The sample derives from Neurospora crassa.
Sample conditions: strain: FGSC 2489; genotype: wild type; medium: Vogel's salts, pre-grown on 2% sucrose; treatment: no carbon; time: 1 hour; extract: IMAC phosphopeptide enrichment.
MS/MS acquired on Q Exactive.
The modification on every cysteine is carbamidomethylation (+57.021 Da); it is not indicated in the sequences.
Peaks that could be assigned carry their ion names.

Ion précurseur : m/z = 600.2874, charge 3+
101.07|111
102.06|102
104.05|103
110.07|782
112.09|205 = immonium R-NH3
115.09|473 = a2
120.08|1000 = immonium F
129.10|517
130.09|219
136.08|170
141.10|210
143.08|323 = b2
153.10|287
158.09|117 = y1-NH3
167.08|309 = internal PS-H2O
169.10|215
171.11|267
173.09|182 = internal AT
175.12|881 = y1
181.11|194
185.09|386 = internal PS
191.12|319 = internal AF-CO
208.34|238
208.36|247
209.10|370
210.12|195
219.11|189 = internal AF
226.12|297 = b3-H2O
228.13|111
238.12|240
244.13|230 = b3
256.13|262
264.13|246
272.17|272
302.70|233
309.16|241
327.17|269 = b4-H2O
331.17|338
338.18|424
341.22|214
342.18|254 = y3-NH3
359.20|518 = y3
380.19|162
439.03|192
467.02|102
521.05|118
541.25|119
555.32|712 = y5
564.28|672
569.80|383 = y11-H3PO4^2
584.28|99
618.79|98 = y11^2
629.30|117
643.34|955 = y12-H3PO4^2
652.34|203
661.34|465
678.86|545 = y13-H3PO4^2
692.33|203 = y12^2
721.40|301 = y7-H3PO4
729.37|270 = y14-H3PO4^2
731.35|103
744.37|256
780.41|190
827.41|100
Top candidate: AATTAFSSSRPS(+79.97)PVPSR
P(correct): 85%
Other possibilities: AATTAFS(+79.97)SSRPSPVPSR (5%)
The peaks do not settle the modification site.
Mods: phosphorylation on S12; Monoisotopic mass: 1797.8411 Da; Intensity explained: 49%; Neutral mass: 1797.840 Da; Order taken from the database: T4-A5, S7-S12, P13-V14, P15-S16